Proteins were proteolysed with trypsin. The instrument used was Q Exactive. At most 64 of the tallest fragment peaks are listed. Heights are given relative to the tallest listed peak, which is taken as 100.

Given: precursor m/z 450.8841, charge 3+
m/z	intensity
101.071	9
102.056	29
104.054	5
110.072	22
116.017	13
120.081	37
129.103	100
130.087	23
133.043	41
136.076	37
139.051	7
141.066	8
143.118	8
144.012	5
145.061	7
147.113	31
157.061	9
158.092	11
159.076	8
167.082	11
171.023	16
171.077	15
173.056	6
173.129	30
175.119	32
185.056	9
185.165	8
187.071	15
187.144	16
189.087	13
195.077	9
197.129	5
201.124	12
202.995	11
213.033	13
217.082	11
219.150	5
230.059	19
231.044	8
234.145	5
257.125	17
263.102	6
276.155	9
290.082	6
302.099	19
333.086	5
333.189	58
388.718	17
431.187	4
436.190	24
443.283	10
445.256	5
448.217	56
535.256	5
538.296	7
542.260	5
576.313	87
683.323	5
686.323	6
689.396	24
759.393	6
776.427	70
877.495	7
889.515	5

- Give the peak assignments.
  175.12 -> y1; 333.19 -> y3; 448.22 -> y4; 576.31 -> y5; 689.40 -> y6; 776.43 -> y7; 388.72 -> y7²⁺; 889.52 -> y8; 445.26 -> y8²⁺; 538.30 -> y10²⁺; 333.09 -> b3; 158.09 -> y1-NH3; 431.19 -> y4-NH3; 133.04 -> a1; 302.10 -> internal DGE; 102.06 -> Imm-E

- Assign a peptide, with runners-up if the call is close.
  C[Carbamidomethyl]DGEISIKDSAR
Match confidence: confident